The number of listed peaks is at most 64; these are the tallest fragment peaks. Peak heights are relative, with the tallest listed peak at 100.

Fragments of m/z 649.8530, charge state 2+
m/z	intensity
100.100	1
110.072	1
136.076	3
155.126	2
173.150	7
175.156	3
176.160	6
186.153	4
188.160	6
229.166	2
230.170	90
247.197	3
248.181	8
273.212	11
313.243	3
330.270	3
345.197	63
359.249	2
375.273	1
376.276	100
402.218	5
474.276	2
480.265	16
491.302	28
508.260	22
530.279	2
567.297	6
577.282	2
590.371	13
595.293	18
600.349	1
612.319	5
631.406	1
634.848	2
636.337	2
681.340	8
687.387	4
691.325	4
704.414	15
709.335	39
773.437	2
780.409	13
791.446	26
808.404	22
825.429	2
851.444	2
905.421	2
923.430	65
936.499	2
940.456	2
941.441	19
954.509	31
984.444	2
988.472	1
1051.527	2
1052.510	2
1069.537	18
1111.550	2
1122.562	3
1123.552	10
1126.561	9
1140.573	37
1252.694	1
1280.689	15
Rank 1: [+229.1629]-DYSNVDK[+229.1629] (0.99)
Mods: a TMT 6/10/11-plex tag on the N-terminus and a TMT 6/10/11-plex tag on K7
Formula: C51[13C]8H93N11[15N]2O19
Monoisotopic mass: 1297.6920 Da
Error: -0.4 ppm
Cleavages seen: 6 of 6
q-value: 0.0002
From protein: Septation ring formation regulator EzrA (ezrA, P64002)
Species: Staphylococcus aureus
Interpreted peaks:
ion	m/z
immonium Y	136.076
whole tag	230.170
b1	345.197
y1-NH3	359.249
y1	376.276
y2-NH3	474.276
a2	480.265
y2	491.302
b2	508.260
a3	567.297
b3-H2O	577.282
y3	590.371
b3	595.293
a4	681.340
y4-NH3	687.387
b4-H2O	691.325
y4	704.414
b4	709.335
y5-H2O	773.437
a5	780.409
y5	791.446
b5	808.404
b6-H2O	905.421
b6	923.430
y6-H2O	936.499
y6	954.509

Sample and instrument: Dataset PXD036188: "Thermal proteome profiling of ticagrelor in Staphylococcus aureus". Species of origin: Staphylococcus aureus. Sample details: tmt mix: ticagrelor doses and temperatures (2D thermal proteome profiling). The proteins underwent trypsin digestion. Instrument | Q Exactive.